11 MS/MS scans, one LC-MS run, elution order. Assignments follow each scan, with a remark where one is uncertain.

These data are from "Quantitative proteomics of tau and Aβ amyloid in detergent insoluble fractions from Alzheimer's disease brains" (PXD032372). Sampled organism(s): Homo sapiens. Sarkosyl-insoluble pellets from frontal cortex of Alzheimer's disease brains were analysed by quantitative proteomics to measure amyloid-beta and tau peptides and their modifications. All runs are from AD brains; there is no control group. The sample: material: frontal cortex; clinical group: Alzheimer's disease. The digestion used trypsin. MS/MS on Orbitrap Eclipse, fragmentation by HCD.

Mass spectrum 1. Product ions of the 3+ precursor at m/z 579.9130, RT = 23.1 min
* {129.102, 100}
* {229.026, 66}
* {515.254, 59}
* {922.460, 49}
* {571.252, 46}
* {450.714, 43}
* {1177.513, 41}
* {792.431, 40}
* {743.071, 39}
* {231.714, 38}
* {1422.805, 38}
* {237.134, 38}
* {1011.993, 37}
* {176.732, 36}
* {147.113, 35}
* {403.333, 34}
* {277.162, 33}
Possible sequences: none found

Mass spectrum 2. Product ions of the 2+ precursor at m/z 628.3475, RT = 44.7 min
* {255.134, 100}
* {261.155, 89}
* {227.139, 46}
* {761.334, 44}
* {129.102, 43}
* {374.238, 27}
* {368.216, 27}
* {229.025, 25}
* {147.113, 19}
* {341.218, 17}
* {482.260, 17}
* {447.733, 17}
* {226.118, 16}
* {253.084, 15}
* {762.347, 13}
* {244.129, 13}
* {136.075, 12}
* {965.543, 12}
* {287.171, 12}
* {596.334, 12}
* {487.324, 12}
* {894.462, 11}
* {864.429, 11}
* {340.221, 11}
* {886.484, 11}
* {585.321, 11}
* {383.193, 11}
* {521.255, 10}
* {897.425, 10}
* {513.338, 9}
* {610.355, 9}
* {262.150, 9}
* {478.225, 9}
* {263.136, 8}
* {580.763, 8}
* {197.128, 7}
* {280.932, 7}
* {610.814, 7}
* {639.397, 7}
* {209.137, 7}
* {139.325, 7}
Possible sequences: no peptide assigned

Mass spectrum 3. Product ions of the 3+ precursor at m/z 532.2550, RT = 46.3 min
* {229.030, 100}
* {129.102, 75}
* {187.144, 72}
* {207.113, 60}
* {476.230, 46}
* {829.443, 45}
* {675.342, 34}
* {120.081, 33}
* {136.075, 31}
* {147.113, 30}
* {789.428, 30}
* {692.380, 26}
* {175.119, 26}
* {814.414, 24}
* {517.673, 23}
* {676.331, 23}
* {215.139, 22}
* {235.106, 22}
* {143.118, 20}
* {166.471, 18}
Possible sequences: no reliable match

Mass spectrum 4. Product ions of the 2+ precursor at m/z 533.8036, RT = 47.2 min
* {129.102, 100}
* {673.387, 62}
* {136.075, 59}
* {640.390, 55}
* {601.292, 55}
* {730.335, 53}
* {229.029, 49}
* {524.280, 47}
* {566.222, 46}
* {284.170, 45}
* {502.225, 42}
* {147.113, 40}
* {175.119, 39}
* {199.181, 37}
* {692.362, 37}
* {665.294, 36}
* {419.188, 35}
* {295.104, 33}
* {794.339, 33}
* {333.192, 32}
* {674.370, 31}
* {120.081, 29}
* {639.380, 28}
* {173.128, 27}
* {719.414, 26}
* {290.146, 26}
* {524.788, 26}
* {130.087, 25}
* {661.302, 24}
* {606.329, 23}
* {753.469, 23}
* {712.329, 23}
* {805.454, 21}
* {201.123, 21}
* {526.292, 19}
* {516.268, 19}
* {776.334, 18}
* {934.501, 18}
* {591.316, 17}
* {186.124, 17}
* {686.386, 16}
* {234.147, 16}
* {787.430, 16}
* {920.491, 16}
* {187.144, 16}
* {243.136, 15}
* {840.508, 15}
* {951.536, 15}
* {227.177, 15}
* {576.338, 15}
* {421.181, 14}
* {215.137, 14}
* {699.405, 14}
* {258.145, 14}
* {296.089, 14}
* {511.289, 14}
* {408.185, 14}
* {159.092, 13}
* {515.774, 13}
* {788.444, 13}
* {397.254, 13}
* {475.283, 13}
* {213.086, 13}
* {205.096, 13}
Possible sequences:
  (pyro)-QRLPQLNSK, likely, 70%
  none of these, long shot, 30%
Peak assignments:
129.102: y1-H2O
147.113: y1
719.414: b6
524.788: prec-H2O^2+
130.087: y1-NH3
606.329: b5
686.386: y6
234.147: y2
920.491: b8
Probably mixed in: IIDKTQLNPTSLQK (3+), giving y4 475.283, y5 576.338, y6 673.387, b6 699.405, y7 787.430

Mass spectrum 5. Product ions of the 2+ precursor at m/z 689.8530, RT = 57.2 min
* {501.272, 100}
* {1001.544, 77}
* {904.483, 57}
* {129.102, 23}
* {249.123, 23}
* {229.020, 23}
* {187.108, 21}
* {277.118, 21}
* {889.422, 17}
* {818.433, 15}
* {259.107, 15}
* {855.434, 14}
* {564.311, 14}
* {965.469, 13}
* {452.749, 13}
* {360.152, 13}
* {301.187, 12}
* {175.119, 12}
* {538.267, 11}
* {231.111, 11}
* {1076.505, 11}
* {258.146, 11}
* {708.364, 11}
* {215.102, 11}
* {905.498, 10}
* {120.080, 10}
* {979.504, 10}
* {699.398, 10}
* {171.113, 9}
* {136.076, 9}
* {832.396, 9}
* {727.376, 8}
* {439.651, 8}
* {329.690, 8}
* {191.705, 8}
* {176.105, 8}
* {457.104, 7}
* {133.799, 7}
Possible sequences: not identified

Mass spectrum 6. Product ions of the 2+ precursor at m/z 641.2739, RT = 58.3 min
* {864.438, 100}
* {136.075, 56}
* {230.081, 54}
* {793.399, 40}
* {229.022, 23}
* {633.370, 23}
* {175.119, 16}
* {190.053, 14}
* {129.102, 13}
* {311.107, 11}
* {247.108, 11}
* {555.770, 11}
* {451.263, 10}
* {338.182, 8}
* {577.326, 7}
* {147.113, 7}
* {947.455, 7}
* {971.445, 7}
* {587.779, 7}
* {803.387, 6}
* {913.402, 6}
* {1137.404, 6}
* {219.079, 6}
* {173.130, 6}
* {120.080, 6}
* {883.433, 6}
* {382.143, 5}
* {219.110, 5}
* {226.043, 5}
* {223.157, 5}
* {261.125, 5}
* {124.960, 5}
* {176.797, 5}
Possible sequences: not identified

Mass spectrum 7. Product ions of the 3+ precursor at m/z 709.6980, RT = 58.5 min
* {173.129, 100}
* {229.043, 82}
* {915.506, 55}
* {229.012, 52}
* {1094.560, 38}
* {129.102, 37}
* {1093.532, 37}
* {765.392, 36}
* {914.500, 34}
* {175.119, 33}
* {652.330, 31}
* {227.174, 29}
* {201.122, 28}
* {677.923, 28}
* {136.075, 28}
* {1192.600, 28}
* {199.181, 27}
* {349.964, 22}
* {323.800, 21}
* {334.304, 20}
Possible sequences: not identified

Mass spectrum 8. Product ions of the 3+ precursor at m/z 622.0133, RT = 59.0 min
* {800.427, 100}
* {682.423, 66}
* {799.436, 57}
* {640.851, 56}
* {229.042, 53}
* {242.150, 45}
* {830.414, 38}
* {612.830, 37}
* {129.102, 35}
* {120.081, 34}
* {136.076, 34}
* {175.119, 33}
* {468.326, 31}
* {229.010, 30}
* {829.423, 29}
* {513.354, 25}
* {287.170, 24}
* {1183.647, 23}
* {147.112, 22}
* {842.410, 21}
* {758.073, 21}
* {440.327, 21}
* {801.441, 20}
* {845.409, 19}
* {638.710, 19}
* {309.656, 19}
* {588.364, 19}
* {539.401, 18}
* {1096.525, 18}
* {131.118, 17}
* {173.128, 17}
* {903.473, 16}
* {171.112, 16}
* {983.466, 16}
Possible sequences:
  LQLQTPPGSATAADLRPK, very likely, 90%
Bonds covered: 5 of 17
Peak assignments:
640.851: y13^2+
242.150: b2
129.102: y1-H2O
513.354: y4
1183.647: y12
147.112: y1

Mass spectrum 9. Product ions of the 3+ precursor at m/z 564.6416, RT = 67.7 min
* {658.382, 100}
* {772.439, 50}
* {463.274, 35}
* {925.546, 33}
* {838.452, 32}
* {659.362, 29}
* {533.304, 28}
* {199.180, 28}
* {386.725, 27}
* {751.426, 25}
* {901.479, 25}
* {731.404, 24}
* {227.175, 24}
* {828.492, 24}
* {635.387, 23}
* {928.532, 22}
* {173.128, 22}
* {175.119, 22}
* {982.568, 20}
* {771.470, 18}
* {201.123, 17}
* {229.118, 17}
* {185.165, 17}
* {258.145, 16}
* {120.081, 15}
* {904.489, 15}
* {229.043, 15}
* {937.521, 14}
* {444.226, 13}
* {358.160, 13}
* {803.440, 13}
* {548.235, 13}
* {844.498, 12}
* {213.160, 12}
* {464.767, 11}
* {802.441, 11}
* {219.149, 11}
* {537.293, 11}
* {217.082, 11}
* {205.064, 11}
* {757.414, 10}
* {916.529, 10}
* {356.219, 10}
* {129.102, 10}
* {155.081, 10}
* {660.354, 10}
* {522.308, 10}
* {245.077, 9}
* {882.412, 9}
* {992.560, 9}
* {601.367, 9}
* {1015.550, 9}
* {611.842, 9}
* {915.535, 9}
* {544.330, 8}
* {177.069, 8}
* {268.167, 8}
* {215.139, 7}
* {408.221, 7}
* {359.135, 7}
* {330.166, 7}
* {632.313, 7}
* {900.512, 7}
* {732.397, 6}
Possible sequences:
  IDELGNLVSPHATGIR, likely, 80%
  none of these, long shot, 20%
Peak assignments:
838.452: y8
659.362: y13-NH3^2+
751.426: y7
175.119: y1
201.123: a2
229.118: b2
937.521: y9
358.160: b3
330.166: a3
732.397: y14^2+
Probably mixed in: M(ox)GPGIGAILER (2+), giving b2 205.064, b4 359.135, y5 601.367, y7 771.470, y8 828.492, y9 925.546, y10 982.568

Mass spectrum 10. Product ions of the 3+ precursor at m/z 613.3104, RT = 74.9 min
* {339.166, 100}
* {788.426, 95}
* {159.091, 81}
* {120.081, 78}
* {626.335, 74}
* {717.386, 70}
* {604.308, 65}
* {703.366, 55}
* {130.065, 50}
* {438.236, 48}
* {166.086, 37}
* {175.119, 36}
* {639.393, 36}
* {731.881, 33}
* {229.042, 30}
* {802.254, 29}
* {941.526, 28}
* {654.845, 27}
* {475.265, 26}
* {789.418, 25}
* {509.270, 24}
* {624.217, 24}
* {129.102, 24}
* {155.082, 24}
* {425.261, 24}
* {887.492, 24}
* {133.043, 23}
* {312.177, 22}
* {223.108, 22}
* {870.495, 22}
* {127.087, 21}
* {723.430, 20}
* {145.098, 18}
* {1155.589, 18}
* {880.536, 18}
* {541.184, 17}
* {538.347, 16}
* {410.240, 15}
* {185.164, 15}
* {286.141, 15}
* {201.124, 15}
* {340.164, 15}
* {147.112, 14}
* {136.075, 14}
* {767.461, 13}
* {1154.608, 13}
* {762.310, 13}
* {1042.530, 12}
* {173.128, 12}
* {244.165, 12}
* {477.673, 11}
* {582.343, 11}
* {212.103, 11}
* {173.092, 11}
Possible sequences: no confident match
A peptide near this m/z would explain some peaks: HGC(cam)DATC(cam)WGPGPGGC(cam)LQTLLHR (4+), giving y1 175.119, y2 312.177, y3 425.261, y4 538.347, b5 541.184, y5 639.393, y7 880.536, y10 1154.608

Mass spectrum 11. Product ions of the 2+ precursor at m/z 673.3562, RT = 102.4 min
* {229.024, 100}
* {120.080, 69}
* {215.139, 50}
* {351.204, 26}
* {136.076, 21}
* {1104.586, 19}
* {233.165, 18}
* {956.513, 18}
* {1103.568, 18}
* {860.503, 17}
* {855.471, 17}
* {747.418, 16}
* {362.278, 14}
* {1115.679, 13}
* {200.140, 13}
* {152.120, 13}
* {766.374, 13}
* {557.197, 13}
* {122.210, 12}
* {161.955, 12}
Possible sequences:
  EIFTYLVEGFK, likely, 80%
  none of these, long shot, 20%
Peak assignments:
120.080: F immonium
215.139: a2
351.204: y3
136.076: Y immonium
956.513: y8
1103.568: y9
855.471: y7